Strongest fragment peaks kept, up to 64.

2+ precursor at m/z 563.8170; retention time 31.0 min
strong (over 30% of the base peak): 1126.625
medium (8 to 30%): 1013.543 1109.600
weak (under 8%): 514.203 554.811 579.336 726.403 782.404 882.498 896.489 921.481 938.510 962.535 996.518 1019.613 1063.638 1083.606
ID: FPRFPHRGL (fairly confident, 90%)
Calculated monoisotopic mass: 1125.6196 Da; Error: -0.1 ppm; Share of listed intensity explained: 78%; Backbone bonds with an ion: 5 of 8; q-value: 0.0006; Source protein: Beta-hexosaminidase subunit alpha (HEXA, P06865); Position in protein: 164-172; Organism: Homo sapiens; Measured neutral mass: 1125.619 Da
Peak assignments: 1126.625 -> precursor; 962.535 -> y8-17; 726.403 -> y6; 938.510 -> b7; 579.336 -> y5; 921.481 -> b7-17; 554.811 -> precursor-18^2; 782.404 -> b6; 882.498 -> y7

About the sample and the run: The sample under study is from Homo sapiens. Recorded for this sample: strain: C1R.B*07:02; material: B-lymphoblastoid cells; genotype: transfected with HLA-B*07:02; treatment: uninfected; extract: HLA class I peptides immunopurified with W6/32 antibody; fraction: pool 8. Peptides analyzed as is, no protease digest. The measurements were made on Q Exactive.